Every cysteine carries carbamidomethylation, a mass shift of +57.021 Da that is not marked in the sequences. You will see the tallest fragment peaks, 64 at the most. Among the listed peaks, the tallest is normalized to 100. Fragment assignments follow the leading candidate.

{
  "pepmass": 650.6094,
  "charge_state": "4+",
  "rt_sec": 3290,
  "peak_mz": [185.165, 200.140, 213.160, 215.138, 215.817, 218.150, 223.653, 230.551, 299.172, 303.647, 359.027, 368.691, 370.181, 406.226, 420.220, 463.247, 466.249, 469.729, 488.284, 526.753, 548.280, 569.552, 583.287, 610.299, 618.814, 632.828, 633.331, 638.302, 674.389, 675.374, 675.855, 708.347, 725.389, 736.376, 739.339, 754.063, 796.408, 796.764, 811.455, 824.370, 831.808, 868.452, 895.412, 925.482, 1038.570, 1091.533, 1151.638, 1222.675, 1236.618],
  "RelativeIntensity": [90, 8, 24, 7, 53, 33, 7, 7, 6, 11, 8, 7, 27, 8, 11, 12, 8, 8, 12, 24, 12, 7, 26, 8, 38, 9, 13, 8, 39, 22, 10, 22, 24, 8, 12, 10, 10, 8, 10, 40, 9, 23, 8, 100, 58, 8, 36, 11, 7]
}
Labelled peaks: 218.15 (y2), 488.28 (y5), 674.39 (y7), 406.23 (y8++), 868.45 (y9), 925.48 (y10), 463.25 (y10++), 1038.57 (y11), 1151.64 (y12), 1222.68 (y13), 213.16 (b2), 632.83 (b11++), 200.14 (y2-H2O), 466.25 (b8-NH3++), 185.17 (a2), 299.17 (int(ANL)), 633.33 (b11++ isotope)
Plausible peptides:
1. IVKDNQIHMANLAIIGGHSVNGVAK	high, 99%
PTMs: none | Molecular formula: C113H191N35O33S | Theoretical neutral mass: 2598.4064 Da | Error: +0.8 ppm | Share of listed intensity explained: 51% | Bond coverage: 11 of 24 | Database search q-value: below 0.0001 | Species: Streptococcus mutans | Residues the ladder does not order: I1-V2, K3-N11, S19-V20, N21-V23, A24-K25

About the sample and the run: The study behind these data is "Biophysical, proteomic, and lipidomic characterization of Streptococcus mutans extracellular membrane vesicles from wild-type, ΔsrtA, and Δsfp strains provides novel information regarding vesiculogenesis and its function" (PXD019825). Sample source (organism): Streptococcus mutans serotype C. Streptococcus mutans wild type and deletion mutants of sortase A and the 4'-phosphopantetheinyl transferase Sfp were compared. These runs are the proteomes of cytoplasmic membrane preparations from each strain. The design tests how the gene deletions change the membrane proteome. Experimental condition: material: cytoplasmic membrane; medium: Terleckyj defined medium; genotype: srtA deletion. Enzymatic digestion was performed using trypsin. What were the spectra measured on? Q Exactive HF.